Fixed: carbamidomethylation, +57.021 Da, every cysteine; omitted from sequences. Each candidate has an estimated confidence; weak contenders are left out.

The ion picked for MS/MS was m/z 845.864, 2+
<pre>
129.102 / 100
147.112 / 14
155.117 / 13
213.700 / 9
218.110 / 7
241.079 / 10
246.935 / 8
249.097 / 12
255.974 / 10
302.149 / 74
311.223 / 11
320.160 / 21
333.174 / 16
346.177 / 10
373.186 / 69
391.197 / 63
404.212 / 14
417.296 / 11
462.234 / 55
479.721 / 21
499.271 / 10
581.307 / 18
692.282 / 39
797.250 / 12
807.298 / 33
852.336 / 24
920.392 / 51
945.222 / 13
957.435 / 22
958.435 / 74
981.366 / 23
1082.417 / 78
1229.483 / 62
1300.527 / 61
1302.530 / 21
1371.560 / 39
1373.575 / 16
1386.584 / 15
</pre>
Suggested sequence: [Formyl]-YKAAFTECCQAADK, 85%; else YK[Formyl]AAFTECCQAADK, 5%
The peaks do not settle the modification site.
Elemental formula: C71H107N19O25S2; Share of listed intensity explained: 62%; Cleavages seen: 9 of 13; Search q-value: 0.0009; Protein: Albumin (ALB, P02768); Neutral mass: 1689.713 Da
Fragment assignments (top candidate):
<pre>
129.102 / 100 y1-H2O
147.112 / 14 y1
155.117 / 13 ?
213.700 / 9 ?
218.110 / 7 ?
241.079 / 10 ?
246.935 / 8 ?
249.097 / 12 ?
255.974 / 10 ?
302.149 / 74 b2-H2O
311.223 / 11 ?
320.160 / 21 b2
333.174 / 16 y3
346.177 / 10 ?
373.186 / 69 b3-H2O
391.197 / 63 b3
404.212 / 14 y4
417.296 / 11 ?
462.234 / 55 b4
479.721 / 21 ?
499.271 / 10 ?
581.307 / 18 ?
692.282 / 39 ?
797.250 / 12 ?
807.298 / 33 ?
852.336 / 24 y7
920.392 / 51 ?
945.222 / 13 ?
957.435 / 22 ?
958.435 / 74 ?
981.366 / 23 y8
1082.417 / 78 y9
1229.483 / 62 y10
1300.527 / 61 y11
1302.530 / 21 ?
1371.560 / 39 y12
1373.575 / 16 ?
1386.584 / 15 ?
</pre>

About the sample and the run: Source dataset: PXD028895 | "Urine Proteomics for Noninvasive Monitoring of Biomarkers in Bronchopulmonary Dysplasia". Source organism: Homo sapiens. Conditions of this sample: material: urine; time: within 72 hours of birth; extract: MStern Blotting tryptic digest. Protease used: trypsin. The measurements used Q Exactive as the mass spectrometer and HCD for fragmentation.